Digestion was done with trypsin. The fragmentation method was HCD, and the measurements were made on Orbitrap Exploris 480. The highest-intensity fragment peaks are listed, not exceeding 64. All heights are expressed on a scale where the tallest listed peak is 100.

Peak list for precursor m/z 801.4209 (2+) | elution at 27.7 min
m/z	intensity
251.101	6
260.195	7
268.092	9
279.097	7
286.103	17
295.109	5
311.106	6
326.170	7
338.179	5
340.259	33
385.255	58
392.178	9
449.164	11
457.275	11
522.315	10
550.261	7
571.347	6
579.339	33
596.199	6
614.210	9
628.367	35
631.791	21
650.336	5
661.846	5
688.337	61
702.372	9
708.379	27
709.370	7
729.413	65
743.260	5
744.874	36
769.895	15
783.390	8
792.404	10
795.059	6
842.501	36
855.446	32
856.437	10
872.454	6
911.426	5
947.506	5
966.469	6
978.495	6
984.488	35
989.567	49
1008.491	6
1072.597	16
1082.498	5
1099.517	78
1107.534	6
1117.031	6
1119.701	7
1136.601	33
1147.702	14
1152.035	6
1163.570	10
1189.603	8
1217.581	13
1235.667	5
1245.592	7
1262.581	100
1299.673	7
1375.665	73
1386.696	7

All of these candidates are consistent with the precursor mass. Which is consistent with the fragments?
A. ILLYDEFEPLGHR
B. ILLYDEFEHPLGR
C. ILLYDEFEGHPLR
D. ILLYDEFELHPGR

Chosen: C (ILLYDEFEGHPLR). Compare the matched b and y ions: 12 for A, 12 for B, 15 for C and 13 for D.

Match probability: 0.99
What each peak is:
y3	385.255
y4	522.315
y5	579.339
y6	708.379
y7	855.446
y8	984.488
y9	1099.517
y9²⁺	550.261
y10	1262.581
y10²⁺	631.791
y11	1375.665
y11²⁺	688.337
y12²⁺	744.874
b3	340.259
b10	1217.581
y8-H2O	966.469
y9-NH3	1082.498
int YD-CO	251.101
int YD	279.097
int LYD	392.178